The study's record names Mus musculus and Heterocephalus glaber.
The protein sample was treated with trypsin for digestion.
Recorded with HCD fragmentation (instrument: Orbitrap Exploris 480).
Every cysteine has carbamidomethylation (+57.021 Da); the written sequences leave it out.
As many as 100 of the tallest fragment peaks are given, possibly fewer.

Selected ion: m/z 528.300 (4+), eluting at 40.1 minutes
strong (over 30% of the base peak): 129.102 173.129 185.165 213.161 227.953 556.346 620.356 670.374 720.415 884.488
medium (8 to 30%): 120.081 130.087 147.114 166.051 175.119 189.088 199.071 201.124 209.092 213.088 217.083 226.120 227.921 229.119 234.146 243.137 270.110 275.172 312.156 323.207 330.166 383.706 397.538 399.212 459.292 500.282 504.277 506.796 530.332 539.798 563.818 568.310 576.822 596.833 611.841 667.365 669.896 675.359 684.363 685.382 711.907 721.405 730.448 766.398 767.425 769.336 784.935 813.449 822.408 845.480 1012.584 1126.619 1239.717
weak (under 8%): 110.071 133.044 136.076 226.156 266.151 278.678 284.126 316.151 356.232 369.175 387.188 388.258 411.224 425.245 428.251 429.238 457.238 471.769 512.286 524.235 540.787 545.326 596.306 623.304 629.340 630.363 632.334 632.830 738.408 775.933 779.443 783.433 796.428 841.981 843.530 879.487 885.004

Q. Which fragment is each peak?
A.
- y1+ +K, 147.114
- y2+ +S, 234.146
- y4+ +PK, 459.292
- y5+ +P, 556.346
- y5++, 278.678
- y6+ +E, 685.382
- y7+ +Q, 813.449
- y8+ +A, 884.488
- y9+ +K, 1012.584
- y9++, 506.796
- y10+ +N, 1126.619
- y10++, 563.818
- y11+ +L, 1239.717
- y11++, 620.356
- y12++ +V, 669.896
- y13++ +T, 720.415
- y14++ +E, 784.935
- y16++ +SL, 885.004
- b2+ +LV, 213.161
- b4+ +ES, 429.238
- y1-H2O+, 129.102
- y1-NH3+, 130.087
- y7-NH3+, 796.428
- y11-NH3++, 611.841
- y13-NH3++, 711.907
- y14-H2O++, 775.933
- b4-H2O+, 411.224
- a2+, 185.165
- int(SL-CO), 173.129
- int(ES-CO), 189.088
- int(ES-H2O), 199.071
- int(SL), 201.124
- int(ES), 217.083
- int(PK), 226.156
- int(VE), 229.119
- int(LE), 243.137
- int(ESL-H2O), 312.156
- int(VES), 316.151
- int(PPK), 323.207
- int(ESL), 330.166
- int(LNK), 356.232
- int(TVLN), 428.251

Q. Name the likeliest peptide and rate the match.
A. LVESLETVLNKAQEPPKSK - confident, 99%

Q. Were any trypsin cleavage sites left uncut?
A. No cut occurred after K11 and K17, so the count is 2.

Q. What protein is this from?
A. AP-2 complex subunit alpha (Ap2a1, A0AAX6Q3X6, Heterocephalus glaber), residues 280 to 298 (other genes whose proteins hold it: 1).